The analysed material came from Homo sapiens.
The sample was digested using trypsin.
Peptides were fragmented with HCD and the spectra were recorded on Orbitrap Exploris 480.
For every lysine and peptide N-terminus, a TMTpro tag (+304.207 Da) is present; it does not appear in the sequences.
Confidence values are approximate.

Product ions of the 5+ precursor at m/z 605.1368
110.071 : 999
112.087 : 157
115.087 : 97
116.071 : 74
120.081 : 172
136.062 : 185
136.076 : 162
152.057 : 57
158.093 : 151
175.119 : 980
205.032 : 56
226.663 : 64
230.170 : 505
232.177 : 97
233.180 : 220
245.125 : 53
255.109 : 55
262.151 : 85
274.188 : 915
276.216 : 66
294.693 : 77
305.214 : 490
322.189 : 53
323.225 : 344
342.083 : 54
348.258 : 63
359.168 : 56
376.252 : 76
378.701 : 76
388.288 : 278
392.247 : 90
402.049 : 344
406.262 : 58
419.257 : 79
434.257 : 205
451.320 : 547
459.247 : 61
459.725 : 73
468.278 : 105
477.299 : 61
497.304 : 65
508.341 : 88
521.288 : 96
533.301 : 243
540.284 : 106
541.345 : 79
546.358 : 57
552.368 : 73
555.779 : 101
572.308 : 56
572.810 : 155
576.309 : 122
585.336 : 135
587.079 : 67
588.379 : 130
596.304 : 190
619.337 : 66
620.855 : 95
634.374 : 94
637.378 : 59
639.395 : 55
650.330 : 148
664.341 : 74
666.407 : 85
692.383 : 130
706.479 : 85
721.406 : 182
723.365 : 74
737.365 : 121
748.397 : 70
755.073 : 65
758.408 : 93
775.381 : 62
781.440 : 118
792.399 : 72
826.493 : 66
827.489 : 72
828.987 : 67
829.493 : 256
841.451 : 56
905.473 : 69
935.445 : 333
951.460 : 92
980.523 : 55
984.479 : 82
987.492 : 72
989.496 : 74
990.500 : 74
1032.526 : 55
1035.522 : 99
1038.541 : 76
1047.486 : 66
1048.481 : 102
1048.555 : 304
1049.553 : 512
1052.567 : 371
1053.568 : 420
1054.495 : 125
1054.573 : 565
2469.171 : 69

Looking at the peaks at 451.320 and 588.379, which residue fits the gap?
The spacing of 137.059 matches histidine (H), whose residue mass is 137.059.

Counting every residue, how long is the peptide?
15 residues in total.

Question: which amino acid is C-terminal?
K, that is, lysine.

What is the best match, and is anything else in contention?
ESESVDKVM[Oxidation]DQKEHK (99%)

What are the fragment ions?
- H immonium, 110.07
- y2++, 294.69
- tag ion, 305.21
- a1, 406.26
- b1, 434.26
- y1, 451.32
- b2, 521.29
- y2, 588.38
- y5++, 639.40
- b3, 650.33
- b7++, 692.38
- b4, 737.37
- b6, 951.46

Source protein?
Heterogeneous nuclear ribonucleoprotein D0 (HNRNPD, Q14103), residues 147 to 161.

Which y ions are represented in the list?
y1, y2 and y5.

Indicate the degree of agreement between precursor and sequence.
m/z (calc) = 605.1392; error = -3.9 ppm.